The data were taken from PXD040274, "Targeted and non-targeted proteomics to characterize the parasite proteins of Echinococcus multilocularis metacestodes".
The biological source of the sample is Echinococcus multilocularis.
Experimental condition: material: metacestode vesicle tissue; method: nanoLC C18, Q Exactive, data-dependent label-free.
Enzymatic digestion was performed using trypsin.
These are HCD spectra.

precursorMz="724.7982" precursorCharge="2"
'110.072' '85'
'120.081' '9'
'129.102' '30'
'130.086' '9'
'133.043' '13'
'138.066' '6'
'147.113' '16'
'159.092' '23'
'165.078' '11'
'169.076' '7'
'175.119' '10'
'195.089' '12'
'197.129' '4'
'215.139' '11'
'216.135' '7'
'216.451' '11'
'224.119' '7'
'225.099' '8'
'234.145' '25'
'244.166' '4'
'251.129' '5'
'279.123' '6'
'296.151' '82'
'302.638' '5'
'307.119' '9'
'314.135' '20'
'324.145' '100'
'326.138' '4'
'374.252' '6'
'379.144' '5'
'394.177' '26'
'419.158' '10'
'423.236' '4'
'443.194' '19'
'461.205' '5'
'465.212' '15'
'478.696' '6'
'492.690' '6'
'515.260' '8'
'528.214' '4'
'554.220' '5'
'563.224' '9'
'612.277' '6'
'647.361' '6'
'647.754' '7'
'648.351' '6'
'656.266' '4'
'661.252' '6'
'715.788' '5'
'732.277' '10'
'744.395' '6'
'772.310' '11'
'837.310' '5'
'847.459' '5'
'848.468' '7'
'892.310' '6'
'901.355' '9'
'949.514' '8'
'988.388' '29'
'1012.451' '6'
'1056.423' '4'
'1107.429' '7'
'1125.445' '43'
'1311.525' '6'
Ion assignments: 147.113 is y1+ +K, 234.145 is y2+ +S, 394.177 is y3+ +C(+57.02), 465.212 is y4+ +A, 612.277 is y5+ +F, 772.310 is y6+ +C(+57.02), 901.355 is y7+ +E, 988.388 is y8+ +S, 1125.445 is y9+ +H, 563.224 is y9++, 1311.525 is y10+ +W, 656.266 is y10++, 324.145 is b2+ +HW, 461.205 is b3+ +H, 837.310 is b6+ +SEC(+57.02), 419.158 is b6++, 492.690 is b7++ +F, 528.214 is b8++ +A, 129.102 is y1-H2O+, 130.086 is y1-NH3+, 216.135 is y2-H2O+, 1107.429 is y9-H2O+, 554.220 is y9-H2O++, 647.754 is y10-NH3++, 443.194 is b3-H2O+, 296.151 is a2+, 715.788 is precursor-H2O++, 225.099 is internal HS, 379.144 is internal C(+57.02)FA, 110.072 is imm. H, 120.081 is imm. F, 133.043 is imm. C(cam), 159.092 is imm. W
Assignment: HWHSEC(+57.02)FAC(+57.02)SK
Confidence: near certain
Not ruled out: none close
PTMs: carbamidomethylation on C6 and carbamidomethylation on C9; Molecular formula: C62H85N19O18S2; Calculated monoisotopic mass: 1447.5761 Da; Precursor error: +3.9 ppm